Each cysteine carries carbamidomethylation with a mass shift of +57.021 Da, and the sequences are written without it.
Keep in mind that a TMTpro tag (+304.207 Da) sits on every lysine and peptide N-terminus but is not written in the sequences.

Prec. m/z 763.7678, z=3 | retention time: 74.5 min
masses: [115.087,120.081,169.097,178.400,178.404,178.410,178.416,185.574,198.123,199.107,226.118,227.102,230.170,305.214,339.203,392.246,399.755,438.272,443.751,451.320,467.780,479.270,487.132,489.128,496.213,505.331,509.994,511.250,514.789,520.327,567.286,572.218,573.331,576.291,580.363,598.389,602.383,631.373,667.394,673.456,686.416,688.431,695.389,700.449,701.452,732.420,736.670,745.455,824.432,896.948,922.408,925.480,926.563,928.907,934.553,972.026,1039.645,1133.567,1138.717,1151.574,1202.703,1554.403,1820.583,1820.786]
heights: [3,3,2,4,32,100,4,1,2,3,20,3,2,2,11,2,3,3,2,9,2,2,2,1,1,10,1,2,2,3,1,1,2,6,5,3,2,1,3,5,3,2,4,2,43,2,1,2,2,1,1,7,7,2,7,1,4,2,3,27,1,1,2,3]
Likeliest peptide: SLPVPQLVPETEDEK
Est. probability: 99%
Elemental formula: C90[13C]14H171N19[15N]4O33; Calculated monoisotopic mass: 2288.2761 Da; Intensity explained: 39%; Backbone bonds with an ion: 12 of 14; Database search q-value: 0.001; Protein match: Cytosolic acyl coenzyme A thioester hydrolase (ACOT7, O00154); Position in protein: 341-355; Taxon: Homo sapiens; Measured neutral mass: 2288.282 Da
What each peak is:
b_4: 701.452
y_7: 1151.574
PQL internal: 339.203
b_2: 505.331
y_1: 451.320
b_6: 926.563
y_5: 925.480
y_7++: 576.291
a_4: 673.456
y_2: 580.363
y_3: 695.389
b_7: 1039.645
b_8: 1138.717
VPQL internal: 438.272
b_3: 602.383
intact tag: 305.214
b_1: 392.246
y_4: 824.432
y_7-H2O: 1133.567
PETED internal: 572.218
y_7-H2O++: 567.286

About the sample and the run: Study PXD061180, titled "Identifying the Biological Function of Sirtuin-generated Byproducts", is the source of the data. Organism: Homo sapiens. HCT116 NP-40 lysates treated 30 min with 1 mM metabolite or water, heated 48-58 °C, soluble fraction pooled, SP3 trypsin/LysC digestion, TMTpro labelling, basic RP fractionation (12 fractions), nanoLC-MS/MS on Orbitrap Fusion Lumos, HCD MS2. Recorded for this sample: strain: HCT116; material: cell lysate; extract: soluble fraction after 48-58 °C heat gradient; multiplexed treatments: water control, O-acetyl-ADP-ribose, ADP-ribose, nicotinamide, NAD, AMP (1 mM each). Protease used: trypsin. Spectra were recorded on Orbitrap Fusion Lumos using HCD fragmentation.